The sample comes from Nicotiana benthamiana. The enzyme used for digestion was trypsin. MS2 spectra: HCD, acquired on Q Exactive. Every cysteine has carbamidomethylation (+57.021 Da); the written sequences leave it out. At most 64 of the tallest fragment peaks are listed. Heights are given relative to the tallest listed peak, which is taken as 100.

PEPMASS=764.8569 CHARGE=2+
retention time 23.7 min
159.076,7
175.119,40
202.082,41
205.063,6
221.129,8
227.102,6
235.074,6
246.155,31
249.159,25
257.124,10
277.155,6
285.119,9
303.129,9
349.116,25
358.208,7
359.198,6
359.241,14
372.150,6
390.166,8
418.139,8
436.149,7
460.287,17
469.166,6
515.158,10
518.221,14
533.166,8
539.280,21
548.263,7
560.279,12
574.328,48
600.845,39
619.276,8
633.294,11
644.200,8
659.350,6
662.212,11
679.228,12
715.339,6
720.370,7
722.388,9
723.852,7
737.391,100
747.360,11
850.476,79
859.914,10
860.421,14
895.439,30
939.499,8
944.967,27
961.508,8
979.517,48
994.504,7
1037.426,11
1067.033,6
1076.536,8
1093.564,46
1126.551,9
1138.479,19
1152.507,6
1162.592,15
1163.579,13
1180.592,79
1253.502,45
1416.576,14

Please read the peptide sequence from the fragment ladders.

Taking the precursor at m/z 764.8569 with its charge of 2+, we get a neutral mass of 1527.699 Da.

The y ladder begins at 19.018 (water plus a proton) and is read from the C-terminus:
y1 175.119: +156.101 = R
y2 246.155: +71.036 = A
y3 359.241: +113.086 = L/I
y4 460.287: +101.046 = T
y5 574.328: +114.041 = N
y6 737.391: +163.063 = Y
y7 850.476: +113.085 = L/I
y8 979.517: +129.041 = E
y9 1093.564: +114.047 = N
y10 1180.592: +87.028 = S
From the end of the y ladder to the whole peptide (MH+): 348.11 = a stretch that the mass alone does not identify

b series, N-terminal end first, starting from the mass of a proton (1.007):
b 202.082: +201.075 = perhaps N + S (order unknown)
b 349.116: +147.034 = M(+15.99)
b 436.149: +87.033 = S
b 679.228: +243.079 = perhaps D + Q, or E + N (order unknown)

Partial sequence: [201.075 Da]M(+15.99)SNELYNTLAR. Mass does not tell L from I, so L stands for either.

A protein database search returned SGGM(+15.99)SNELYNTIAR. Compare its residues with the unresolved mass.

The gap of 201.075 is SGG, calculated 201.075.
Its calculated mass is 1527.699 Da, and the precursor gives 1527.699.

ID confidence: 99%
Matched peaks: [(175.119, "y1"), (202.082, "b3"), (205.063, "internal GM(+15.99)"), (235.074, "internal M(+15.99)S"), (246.155, "y2"), (249.159, "internal LY-CO"), (277.155, "internal LY"), (285.119, "b4-CH4SO"), (349.116, "b4"), (359.241, "y3"), (372.150, "b5-CH4SO"), (418.139, "b5-H2O"), (436.149, "b5"), (460.287, "y4"), (533.166, "b6-NH3"), (574.328, "y5"), (662.212, "b7-NH3"), (679.228, "b7"), (720.370, "y6-NH3"), (737.391, "y6"), (850.476, "y7"), (961.508, "y8-H2O"), (979.517, "y8"), (1076.536, "y9-NH3"), (1093.564, "y9"), (1162.592, "y10-H2O"), (1180.592, "y10")]